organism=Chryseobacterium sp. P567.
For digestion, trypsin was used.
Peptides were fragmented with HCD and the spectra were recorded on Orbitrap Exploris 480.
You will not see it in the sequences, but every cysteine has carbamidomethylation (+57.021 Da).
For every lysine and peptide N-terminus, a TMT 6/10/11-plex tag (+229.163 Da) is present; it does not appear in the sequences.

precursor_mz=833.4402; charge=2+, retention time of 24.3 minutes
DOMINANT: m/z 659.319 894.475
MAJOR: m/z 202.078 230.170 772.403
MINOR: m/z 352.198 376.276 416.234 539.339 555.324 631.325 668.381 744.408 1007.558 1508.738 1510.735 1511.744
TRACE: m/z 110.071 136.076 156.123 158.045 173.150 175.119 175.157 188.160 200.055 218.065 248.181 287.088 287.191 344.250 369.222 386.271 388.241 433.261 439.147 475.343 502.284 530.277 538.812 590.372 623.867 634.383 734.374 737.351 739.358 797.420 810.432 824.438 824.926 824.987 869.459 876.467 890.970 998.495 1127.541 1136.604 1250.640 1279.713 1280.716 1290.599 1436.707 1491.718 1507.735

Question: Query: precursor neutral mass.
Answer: Evaluating 2 × (m/z − 1.00728) gives 1664.866 Da.

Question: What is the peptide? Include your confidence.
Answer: GENEIPEEYK 0.99

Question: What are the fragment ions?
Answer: 376.276: y1; 539.339: y2; 668.381: y3; 797.420: y4; 894.475: y5; 1007.558: y6; 1136.604: y7; 1250.640: y8; 287.191: b1; 416.234: b2; 530.277: b3; 659.319: b4; 772.403: b5; 869.459: b6; 998.495: b7; 1127.541: b8; 1290.599: b9; 876.467: y5-18; 388.241: a2; 502.284: a3; 631.325: a4; 744.408: a5; 824.438: precursor-18^2; 824.926: precursor-17^2; 136.076: Y immonium; 230.170: cleaved tag

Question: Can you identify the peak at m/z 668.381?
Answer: m/z 668.381 = y3; the last 3 residues (EYK), charge 1+.

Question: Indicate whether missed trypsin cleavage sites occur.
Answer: None were missed.

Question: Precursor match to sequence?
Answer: The theoretical value, m/z 833.4404, yields a relative error of -0.3 ppm.

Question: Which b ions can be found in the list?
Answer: b1, b2, b3, b4, b5, b6, b7, b8 and b9.